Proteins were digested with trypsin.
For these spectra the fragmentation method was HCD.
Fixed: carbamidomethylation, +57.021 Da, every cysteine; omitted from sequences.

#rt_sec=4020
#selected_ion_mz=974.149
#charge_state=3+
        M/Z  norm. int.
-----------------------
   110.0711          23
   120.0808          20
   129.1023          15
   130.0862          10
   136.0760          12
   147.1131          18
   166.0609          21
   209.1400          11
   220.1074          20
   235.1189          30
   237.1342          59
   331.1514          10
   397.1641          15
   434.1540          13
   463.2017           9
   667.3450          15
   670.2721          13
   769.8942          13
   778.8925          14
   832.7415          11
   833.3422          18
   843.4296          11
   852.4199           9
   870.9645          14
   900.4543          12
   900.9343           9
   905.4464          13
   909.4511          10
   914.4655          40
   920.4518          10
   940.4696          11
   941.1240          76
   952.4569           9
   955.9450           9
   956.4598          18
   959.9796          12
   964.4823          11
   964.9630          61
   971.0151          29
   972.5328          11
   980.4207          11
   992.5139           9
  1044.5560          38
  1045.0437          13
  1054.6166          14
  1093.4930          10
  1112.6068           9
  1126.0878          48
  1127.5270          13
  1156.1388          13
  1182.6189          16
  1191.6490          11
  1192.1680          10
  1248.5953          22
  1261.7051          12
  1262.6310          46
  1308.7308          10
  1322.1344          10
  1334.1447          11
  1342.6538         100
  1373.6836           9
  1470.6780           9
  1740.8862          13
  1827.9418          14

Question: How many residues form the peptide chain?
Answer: 24 residues.

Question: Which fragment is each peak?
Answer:
* 147.1131 = y1
* 667.3450 = y5
* 992.5139 = y8
* 1261.7051 = y10
* 1740.8862 = y15
* 870.9645 = y15^2
* 1827.9418 = y16
* 914.4655 = y16^2
* 971.0151 = y17^2
* 1044.5560 = y18^2
* 1126.0878 = y19^2
* 1182.6189 = y20^2
* 1262.6310 = y21^2
* 1342.6538 = y22^2
* 941.1240 = y23^3
* 237.1342 = b2
* 397.1641 = b3
* 670.2721 = b5
* 833.3422 = b6
* 980.4207 = b7
* 1093.4930 = b8
* 964.9630 = b16^2
* 1127.5270 = b19^2
* 1248.5953 = b21^2
* 1322.1344 = b22^2
* 129.1023 = y1-H2O
* 130.0862 = y1-NH3
* 1334.1447 = y22-NH3^2
* 955.9450 = b16-H2O^2
* 956.4598 = b16-NH3^2
* 209.1400 = a2
* 434.1540 = int. CCL
* 110.0711 = imm. H
* 120.0808 = imm. F
* 136.0760 = imm. Y

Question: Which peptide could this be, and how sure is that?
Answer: VHCCLYFISPTGHSLRPLDLEFMK
Match probability: 99%